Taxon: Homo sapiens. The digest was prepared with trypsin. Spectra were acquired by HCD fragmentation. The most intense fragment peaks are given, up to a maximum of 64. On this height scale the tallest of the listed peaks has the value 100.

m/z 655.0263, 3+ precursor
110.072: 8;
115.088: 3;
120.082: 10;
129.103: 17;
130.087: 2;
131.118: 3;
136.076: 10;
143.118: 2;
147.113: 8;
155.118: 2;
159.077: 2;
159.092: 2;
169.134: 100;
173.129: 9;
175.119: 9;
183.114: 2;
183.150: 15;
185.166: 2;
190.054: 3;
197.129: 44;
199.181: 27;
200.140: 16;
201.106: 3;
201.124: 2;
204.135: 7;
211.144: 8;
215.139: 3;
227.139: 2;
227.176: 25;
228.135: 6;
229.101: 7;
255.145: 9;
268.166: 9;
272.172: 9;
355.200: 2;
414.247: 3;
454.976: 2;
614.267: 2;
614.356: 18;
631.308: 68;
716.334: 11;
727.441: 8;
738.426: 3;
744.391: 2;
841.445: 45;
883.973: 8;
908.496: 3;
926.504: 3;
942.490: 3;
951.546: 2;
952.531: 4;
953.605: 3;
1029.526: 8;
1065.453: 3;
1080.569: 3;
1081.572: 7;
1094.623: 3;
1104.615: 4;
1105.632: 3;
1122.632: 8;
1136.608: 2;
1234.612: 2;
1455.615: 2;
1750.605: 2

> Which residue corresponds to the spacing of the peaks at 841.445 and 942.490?
Gap of 101.045 observed, consistent with residue mass 101.048 for threonine (T).

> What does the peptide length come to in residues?
Peptide length = 18 residues.

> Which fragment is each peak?
y1 (175.12) | y2 (272.17) | y5 (631.31) | y6 (744.39) | y7 (841.45) | y8 (942.49) | y9 (1029.53) | y16(2+) (883.97) | b2 (197.13) | b3 (268.17) | b4 (355.20) | b11 (1122.63) | y2-NH3 (255.15) | b11-H2O (1104.62) | a2 (169.13) | int(AS) (159.08) | int(PI-CO) (183.15) | int(VQ-CO) (200.14) | int(PM-CO) (201.11) | int(PI) (211.14) | int(VQ) (228.14) | int(PM) (229.10) | int(ASVR) (414.25)

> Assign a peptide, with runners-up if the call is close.
PVASVRPVQSTPIPMMPR (99%)

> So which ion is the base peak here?
The ion a2 gives the peak at m/z 169.134; it corresponds to the first 2 residues (PV), charge 1+, minus CO.

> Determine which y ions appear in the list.
y1, y2, y5, y6, y7, y8, y9 and y16.

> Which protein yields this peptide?
Helicase ARIP4 (RAD54L2, Q9Y4B4), residues 1019 to 1036.